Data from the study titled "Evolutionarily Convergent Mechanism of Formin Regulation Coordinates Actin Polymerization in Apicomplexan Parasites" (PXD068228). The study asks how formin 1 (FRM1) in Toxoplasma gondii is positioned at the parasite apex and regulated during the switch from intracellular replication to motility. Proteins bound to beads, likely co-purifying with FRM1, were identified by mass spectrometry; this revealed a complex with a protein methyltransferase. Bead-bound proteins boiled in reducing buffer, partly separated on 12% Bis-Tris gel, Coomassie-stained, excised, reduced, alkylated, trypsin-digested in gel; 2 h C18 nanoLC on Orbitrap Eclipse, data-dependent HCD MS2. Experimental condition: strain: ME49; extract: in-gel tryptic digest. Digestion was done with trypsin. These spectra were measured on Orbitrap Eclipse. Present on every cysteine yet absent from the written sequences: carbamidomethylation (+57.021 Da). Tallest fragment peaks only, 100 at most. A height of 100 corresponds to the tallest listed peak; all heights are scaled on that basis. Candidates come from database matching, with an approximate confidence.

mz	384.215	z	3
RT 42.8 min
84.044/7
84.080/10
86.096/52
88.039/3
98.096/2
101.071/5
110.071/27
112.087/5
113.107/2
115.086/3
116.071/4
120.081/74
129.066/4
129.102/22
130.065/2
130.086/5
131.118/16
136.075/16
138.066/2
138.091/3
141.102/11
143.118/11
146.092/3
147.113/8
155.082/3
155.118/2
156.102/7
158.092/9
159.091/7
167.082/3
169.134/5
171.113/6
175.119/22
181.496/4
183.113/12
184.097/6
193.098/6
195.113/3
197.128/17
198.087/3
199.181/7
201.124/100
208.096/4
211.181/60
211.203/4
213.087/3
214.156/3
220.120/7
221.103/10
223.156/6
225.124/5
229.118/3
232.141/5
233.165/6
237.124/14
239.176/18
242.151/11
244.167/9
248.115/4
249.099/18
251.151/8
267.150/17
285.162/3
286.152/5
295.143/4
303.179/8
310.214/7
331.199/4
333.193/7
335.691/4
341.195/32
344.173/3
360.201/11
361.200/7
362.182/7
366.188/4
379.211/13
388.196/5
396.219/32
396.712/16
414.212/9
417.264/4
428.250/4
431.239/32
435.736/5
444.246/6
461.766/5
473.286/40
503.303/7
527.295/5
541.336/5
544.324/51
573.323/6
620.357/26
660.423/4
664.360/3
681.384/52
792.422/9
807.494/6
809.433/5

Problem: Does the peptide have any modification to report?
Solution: No, nothing to report.

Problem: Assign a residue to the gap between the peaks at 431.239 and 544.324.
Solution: The residue mass of leucine or isoleucine (L/I) is 113.084, which matches the gap of 113.085.

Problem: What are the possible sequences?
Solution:
#1 DLLQHLQQR: 99%

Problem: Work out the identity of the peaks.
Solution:
201.124,a2
681.384,y5
86.096,immonium L/I
544.324,y4
431.239,y3
341.195,y5++
110.071,immonium H
175.119,y1
396.712,y6-NH3++
379.211,LQH internal
414.212,y3-NH3
792.422,y6-NH3
158.092,y1-NH3
303.179,y2
84.044,immonium Q-NH3
461.766,y7++
527.295,y4-NH3
112.087,immonium R-NH3
101.071,immonium Q
286.152,y2-NH3
809.433,y6
229.118,b2
664.360,y5-NH3
88.039,a1

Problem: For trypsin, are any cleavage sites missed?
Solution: No missed cleavages.